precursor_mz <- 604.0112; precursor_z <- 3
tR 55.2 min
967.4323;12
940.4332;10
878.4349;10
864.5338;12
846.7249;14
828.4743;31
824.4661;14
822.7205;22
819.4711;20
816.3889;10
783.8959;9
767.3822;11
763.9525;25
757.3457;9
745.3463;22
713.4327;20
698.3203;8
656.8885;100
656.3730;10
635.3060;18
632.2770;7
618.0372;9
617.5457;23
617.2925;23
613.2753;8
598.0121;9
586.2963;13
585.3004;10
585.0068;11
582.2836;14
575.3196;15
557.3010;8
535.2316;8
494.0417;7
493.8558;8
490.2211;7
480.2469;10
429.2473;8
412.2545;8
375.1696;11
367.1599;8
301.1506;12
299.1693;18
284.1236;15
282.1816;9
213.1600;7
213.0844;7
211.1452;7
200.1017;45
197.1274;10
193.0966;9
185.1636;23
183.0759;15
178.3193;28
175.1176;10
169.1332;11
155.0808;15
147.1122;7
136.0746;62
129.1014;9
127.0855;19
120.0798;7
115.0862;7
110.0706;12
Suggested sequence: GPETIPLTHGPSHILLK (fairly high, 90%)
Modifications: none
Chemical formula: C83H136N22O23
Theoretical neutral mass: 1809.0149 Da
Precursor error: -1.7 ppm
Bond coverage: 7 of 16
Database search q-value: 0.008
Precursor neutral mass: 1809.012 Da
Order not shown by the fragments: P6-H9, G10-L16
Fragment ions:
y1 147.11
y8 864.53
y12++ 656.89
y13++ 713.43
y14++ 763.95
y15++ 828.47
y16+++ 585.01
b2 155.08
b3 284.12
y1-H2O 129.10
y15-H2O++ 819.47
b4-H2O 367.16
b5-H2O 480.25
b12-H2O++ 585.30
a2 127.09
prec-H2O+++ 598.01
H immonium 110.07

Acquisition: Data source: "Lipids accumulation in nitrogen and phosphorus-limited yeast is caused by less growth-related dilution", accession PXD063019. The study's record names Yarrowia lipolytica and Rhodotorula toruloides. The sample: strain: IFO0880; material: cells; method: label-free data-dependent acquisition, Orbitrap Fusion Lumos. Cleavage enzyme: trypsin. Precursors were fragmented using HCD.